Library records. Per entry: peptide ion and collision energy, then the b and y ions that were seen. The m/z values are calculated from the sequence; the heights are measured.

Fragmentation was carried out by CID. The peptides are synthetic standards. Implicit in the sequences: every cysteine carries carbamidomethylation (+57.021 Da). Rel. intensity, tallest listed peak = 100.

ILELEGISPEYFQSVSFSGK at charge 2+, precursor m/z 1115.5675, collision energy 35
356.2180 3 b_3
438.2347 2 y_4
469.3021 2 b_4
525.2667 17 y_5
598.3447 4 b_5
624.3351 3 y_6
639.8037 3 y_11++
655.3661 11 b_6
711.3672 8 y_7
768.4502 20 b_7
839.4258 7 y_8
855.4822 11 b_8
881.4202 1 y_16++
937.9622 7 y_17++
986.4942 13 y_9
1002.4835 3 y_18++
1081.5775 3 b_10
1149.5575 7 y_10
1244.6409 4 b_11
1278.6001 3 y_11
1375.6528 88 y_12
1391.7094 3 b_12
1462.6849 100 y_13
1519.7679 4 b_13
1575.7689 6 y_14
1632.7904 16 y_15
1705.8683 6 b_15
1761.8330 3 y_16
1939.9688 2 b_17

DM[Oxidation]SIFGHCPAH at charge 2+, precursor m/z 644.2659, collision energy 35
227.1139 4 y_2
263.0696 14 b_2
311.1317 2 y_5++
324.1666 20 y_3
339.6425 2 y_6++
350.1017 9 b_3
402.6709 2 b_7++
413.1767 7 y_7++
463.1857 6 b_4
469.7187 9 y_8++
482.6862 2 b_8++
484.1973 23 y_4
513.2347 36 y_9++
531.2126 10 b_9++
566.7311 11 b_10++
586.7524 70 y_10++
610.2542 17 b_5
621.2562 41 y_5
667.2756 4 b_6
678.2776 54 y_6
804.3345 19 b_7
825.3461 100 y_7
938.4301 13 y_8
964.3652 19 b_8
1025.4622 21 y_9
1061.4180 2 b_9
1132.4551 54 b_10

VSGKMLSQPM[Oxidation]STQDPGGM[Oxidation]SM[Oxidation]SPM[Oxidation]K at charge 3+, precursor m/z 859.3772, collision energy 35
356.6538 2 y_6++
372.2242 1 b_4
391.2010 8 y_3
430.1715 2 y_7++
478.2330 10 y_4
487.1930 1 y_9++
535.7194 92 y_10++
538.2674 3 b_10++
581.7834 3 b_11++
593.2328 19 y_11++
616.3487 25 b_6
625.2684 5 y_5
632.3073 9 b_12++
657.2621 4 y_12++
696.3365 16 b_13++
703.3807 17 b_7
707.7860 5 y_13++
712.3004 16 y_6
751.3020 13 y_14++
753.8500 57 b_14++
802.3763 3 b_15++
824.8197 6 y_15++
830.8871 13 b_16++
831.4393 100 b_8
873.3461 63 y_16++
916.3573 9 y_8
928.4921 5 b_9
932.9155 4 b_18++
937.3754 13 y_17++
973.3787 11 y_9
976.4315 4 b_19++
980.8914 21 y_18++
1037.4335 6 y_19++
1049.9492 9 b_20++
1070.4315 92 y_10
1075.5275 12 b_10
1093.4652 10 b_21++
1102.9536 5 y_20++
1162.5594 6 b_11
1167.0011 2 y_21++
1185.4585 24 y_11
1195.5118 4 y_22++
1215.5094 7 b_23++
1263.6072 4 b_12
1313.5171 4 y_12
1391.6658 6 b_13
1414.5647 1 y_13
1501.5968 2 y_14
1506.6927 30 b_14

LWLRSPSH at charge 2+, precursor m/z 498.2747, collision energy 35
156.0768 72 y_1
243.1088 12 y_2
285.1815 3 b_4++
292.1510 1 y_5++
328.6976 2 b_5++
340.1616 32 y_3
348.6930 2 y_6++
377.2239 3 b_6++
413.2547 14 b_3
420.7400 7 b_7++
427.1936 21 y_4
441.7327 11 y_7++
569.3558 26 b_4
583.2947 7 y_5
656.3879 52 b_5
696.3787 3 y_6
753.4406 7 b_6
840.4727 100 b_7

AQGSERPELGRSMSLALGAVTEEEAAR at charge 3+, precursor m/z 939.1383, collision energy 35
315.1537 2 b_6++
317.1932 13 y_3
352.6641 2 y_6++
403.1880 4 y_7++
428.2014 9 b_8++
446.2358 18 y_4
488.2407 4 y_9++
513.2542 4 b_10++
516.7515 5 y_10++
573.2935 4 y_11++
575.2784 27 y_5
591.3047 20 b_11++
608.8120 7 y_12++
629.3002 25 b_6
634.8207 9 b_12++
665.3541 7 y_13++
700.3410 18 b_13++
704.3210 24 y_6
708.8701 7 y_14++
726.3529 13 b_7
743.8570 9 b_14++
774.3903 9 y_15++
800.3990 25 b_15++
805.3687 42 y_7
817.9064 13 y_16++
835.9176 40 b_16++
855.3955 51 b_8
892.4596 35 b_17++
895.9569 18 y_17++
904.4371 51 y_8
920.9703 51 b_18++
924.4677 27 y_18++
956.4889 36 b_19++
968.4796 11 b_9
975.4742 20 y_9
981.0096 95 y_19++
1006.0231 22 b_20++
1025.5011 11 b_10
1032.4956 80 y_10
1045.5310 20 y_20++
1056.5470 24 b_21++
1094.0574 100 y_21++
1121.0682 44 b_22++
1145.5797 45 y_11
1172.1079 33 y_22++
1181.6022 11 b_11
1185.5895 64 b_23++
1216.6168 33 y_12
1236.6292 18 y_23++
1250.1108 38 b_24++
1268.6342 7 b_12
1280.1453 5 y_24++
1285.6294 29 b_25++
1308.6559 7 y_25++
1321.1479 31 b_26++
1329.7009 27 y_13
1372.6852 2 y_26++
1399.6747 5 b_13
1416.7329 11 y_14
1547.7734 7 y_15
1634.8054 15 y_16

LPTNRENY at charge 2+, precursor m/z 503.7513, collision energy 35
182.0812 3 y_1
211.1441 5 b_2
296.1241 2 y_2
312.1918 2 b_3
348.1590 1 y_5++
398.6828 3 y_6++
413.2143 15 b_7++
425.1667 3 y_3
426.2347 2 b_4
447.2092 100 y_7++
581.2678 3 y_4
582.3358 3 b_5
695.3107 5 y_5
711.3784 3 b_6
796.3584 20 y_6
825.4213 3 b_7
893.4112 9 y_7

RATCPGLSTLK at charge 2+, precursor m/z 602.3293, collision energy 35
260.1969 21 y_2
293.6419 2 b_5++
322.1527 11 b_6++
329.1932 4 b_3
361.2445 15 y_3
378.6947 42 b_7++
422.2107 6 b_8++
438.2364 2 y_8++
448.2766 30 y_4
472.7346 6 b_9++
489.2238 40 b_4
529.2766 2 b_10++
561.3607 5 y_5
586.2766 3 b_5
618.3821 2 y_6
643.2980 45 b_6
715.4349 29 y_7
756.3821 81 b_7
843.4141 38 b_8
875.4655 5 y_8
944.4619 73 b_9
976.5132 4 y_9
1047.5503 10 y_10
1057.5459 100 b_10

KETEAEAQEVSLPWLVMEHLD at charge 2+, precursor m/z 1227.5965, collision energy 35
384.1878 3 y_3
513.2303 2 y_4
559.2722 2 b_5
644.2708 11 y_5
670.3394 3 y_11++
688.3148 5 b_6
706.8488 1 b_13++
743.3392 9 y_6
759.3519 7 b_7
848.4242 1 y_14++
856.4233 9 y_7
887.4105 8 b_8
905.9647 2 b_16++
971.4850 1 b_17++
1016.4531 14 b_9
1042.5027 4 y_8
1048.5039 1 y_18++
1099.0277 5 y_19++
1104.5358 20 b_19++
1115.5215 36 b_10
1139.5554 100 y_9
1161.0778 33 b_20++
1163.5491 5 y_20++
1202.5536 11 b_11
1252.6394 12 y_10
1315.6376 60 b_12
1339.6715 39 y_11
1412.6903 2 b_13
1438.7399 18 y_12
1567.7825 12 y_13
1598.7697 6 b_14
1695.8411 5 y_14
1711.8538 8 b_15
1766.8782 10 y_15
1810.9221 14 b_16
1895.9208 4 y_16
1941.9626 3 b_17
1966.9579 3 y_17

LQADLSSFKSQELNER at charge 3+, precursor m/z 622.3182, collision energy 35
242.1499 4 b_2
313.1870 1 b_3
502.2620 1 y_8++
531.2885 1 y_4
660.3311 1 y_5
662.8282 6 y_11++
719.3702 4 y_12++
776.8837 6 y_13++
812.4023 100 y_14++
875.4218 2 y_7
876.4316 3 y_15++